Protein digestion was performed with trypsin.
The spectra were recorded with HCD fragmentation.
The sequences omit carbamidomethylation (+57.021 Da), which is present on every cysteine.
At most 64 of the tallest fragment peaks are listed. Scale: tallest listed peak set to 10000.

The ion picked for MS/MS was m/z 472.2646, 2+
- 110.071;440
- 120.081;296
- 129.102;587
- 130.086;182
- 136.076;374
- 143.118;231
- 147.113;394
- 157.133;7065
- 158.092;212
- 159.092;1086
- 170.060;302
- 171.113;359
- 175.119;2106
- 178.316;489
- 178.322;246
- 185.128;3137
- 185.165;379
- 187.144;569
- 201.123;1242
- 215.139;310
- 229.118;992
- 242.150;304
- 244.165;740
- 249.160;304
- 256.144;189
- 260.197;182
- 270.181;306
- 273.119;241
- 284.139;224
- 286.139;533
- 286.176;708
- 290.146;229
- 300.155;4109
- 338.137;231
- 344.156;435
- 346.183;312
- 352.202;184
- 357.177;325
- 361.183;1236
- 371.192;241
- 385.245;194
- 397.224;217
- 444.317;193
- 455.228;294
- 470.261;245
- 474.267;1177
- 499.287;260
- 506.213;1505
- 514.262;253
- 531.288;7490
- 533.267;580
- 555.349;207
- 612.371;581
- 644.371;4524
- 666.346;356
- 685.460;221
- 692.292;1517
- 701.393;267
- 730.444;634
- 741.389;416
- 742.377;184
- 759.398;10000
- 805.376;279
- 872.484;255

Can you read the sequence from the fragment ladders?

Precursor (2+) at m/z 472.2646: neutral mass 942.515 Da.

y ladder from the C-terminus, baseline water + proton = 19.018:
y1 175.119: +156.101 = R
y2 290.146: +115.027 = D
y3 361.183: +71.037 = A
y4 474.267: +113.084 = L/I
y5 531.288: +57.021 = G
y6 644.371: +113.083 = L/I
y7 759.398: +115.027 = D
y8 872.484: +113.086 = L/I
Delta mass, final y ion to intact peptide (MH+): 71.04 = A

b ions read from the N-terminal end; the starting point is a proton (1.007):
b2 185.128: +184.121 = a gap that fits A + L/I (order open)
b3 300.155: +115.027 = D
b5 470.261: +170.106 = a gap that fits A + V, or G + L/I (order open)

Match = ALDLGLADR, mass (calc.) = 942.513 Da. These steps cannot tell L from I.

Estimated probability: 0.95
Peak annotations:
143.118 → int LG-CO
157.133 → a2
158.092 → y1-NH3
171.113 → int LG
175.119 → y1
185.128 → b2
201.123 → int LD-CO
229.118 → int LD
242.150 → int GLA
273.119 → y2-NH3
286.139 → int DLG
290.146 → y2
300.155 → b3
344.156 → y3-NH3
357.177 → int GLAD
361.183 → y3
470.261 → b5
474.267 → y4
514.262 → y5-NH3
531.288 → y5
644.371 → y6
741.389 → y7-H2O
742.377 → y7-NH3
759.398 → y7
872.484 → y8